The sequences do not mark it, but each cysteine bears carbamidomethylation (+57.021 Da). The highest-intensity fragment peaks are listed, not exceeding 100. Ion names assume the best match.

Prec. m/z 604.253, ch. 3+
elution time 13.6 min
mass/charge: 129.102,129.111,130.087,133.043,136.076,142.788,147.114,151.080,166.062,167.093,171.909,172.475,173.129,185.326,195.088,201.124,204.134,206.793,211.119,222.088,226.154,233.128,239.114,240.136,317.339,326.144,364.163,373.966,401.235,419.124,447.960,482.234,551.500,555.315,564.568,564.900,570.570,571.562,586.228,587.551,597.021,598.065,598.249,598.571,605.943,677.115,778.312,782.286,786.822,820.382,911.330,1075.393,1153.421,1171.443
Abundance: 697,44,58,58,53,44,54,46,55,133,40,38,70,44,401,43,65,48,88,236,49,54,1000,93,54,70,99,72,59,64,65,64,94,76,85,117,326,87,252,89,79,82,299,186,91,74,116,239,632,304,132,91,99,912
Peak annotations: y1 +K (147.114) | y2 +G (204.134) | y3 +C (364.163) | y6 +CEE (782.286) | y7 +E (911.330) | y9 +PY (1171.443) | y9^2 (586.228) | y13^2 (786.822) | y14^3 +H (570.570) | b2 +TH (239.114) | b3 +S (326.144) | y1-H2O (129.102) | y1-NH3 (130.087) | y9-H2O (1153.421) | y13-NH3^2 (778.312) | a2 (211.119) | precursor-H2O^3 (598.249) | precursor-NH3^3 (598.571) | KP internal (226.154) | ECE internal (419.124) | C(cam) immonium (133.043) | Y immonium (136.076)
Matches:
1. THSGEKPYECEECGK, probability 99%
Modified residues: only the fixed ones
Elemental formula: C73H111N21O29S2
Calculated monoisotopic mass: 1809.7298 Da
Bonds covered: 9 of 14
Protein: Zinc finger protein 436 (ZNF436, Q9C0F3)
Location: 243-257
Precursor neutral mass: 1809.737 Da
Order not shown by the fragments: G4-K6, P7-Y8, C10-E12

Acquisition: Biological source: Homo sapiens. The peptides result from digestion with trypsin. Precursors were fragmented using HCD.